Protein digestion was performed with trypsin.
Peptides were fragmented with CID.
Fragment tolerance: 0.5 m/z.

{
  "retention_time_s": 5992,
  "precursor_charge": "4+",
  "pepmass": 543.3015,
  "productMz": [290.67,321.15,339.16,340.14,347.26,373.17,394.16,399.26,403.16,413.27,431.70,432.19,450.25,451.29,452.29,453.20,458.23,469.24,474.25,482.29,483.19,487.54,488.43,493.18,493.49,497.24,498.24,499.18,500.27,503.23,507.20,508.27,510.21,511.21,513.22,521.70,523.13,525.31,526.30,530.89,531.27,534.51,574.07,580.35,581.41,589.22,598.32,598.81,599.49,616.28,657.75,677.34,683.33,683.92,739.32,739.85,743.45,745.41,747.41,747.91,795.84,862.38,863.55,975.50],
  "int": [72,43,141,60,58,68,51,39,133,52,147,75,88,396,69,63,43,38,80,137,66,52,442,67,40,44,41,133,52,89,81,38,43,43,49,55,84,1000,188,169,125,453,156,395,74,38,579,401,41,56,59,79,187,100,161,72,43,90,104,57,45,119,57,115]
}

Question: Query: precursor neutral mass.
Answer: In daltons, 2169.177, from (m/z − 1.00728) × 4.

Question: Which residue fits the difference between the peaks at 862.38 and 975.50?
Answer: Measured gap 113.12 versus residue mass 113.08: a match to leucine or isoleucine (L/I).

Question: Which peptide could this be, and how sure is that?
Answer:
1. [TMTpro]-NEEQGIPLEYLEK[TMTpro]: 0.99

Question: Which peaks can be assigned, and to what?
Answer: [(431.70, "b5^2"), (451.29, "y1"), (452.29, "y1 M+1"), (488.43, "b6^2"), (531.27, "b2-NH3"), (580.35, "y2"), (581.41, "y2 M+1"), (598.32, "y7^2"), (677.34, "b3"), (683.33, "y9^2"), (739.32, "b10^2"), (747.41, "y10^2"), (862.38, "b5"), (863.55, "b5 M+1"), (975.50, "b6")]

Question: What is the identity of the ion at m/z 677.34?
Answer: The ion b3 gives the peak at m/z 677.34; it corresponds to the first 3 residues (NEE), charge 1+.

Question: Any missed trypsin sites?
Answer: The peptide contains none.

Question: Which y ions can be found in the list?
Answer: y1, y2, y7, y9 and y10.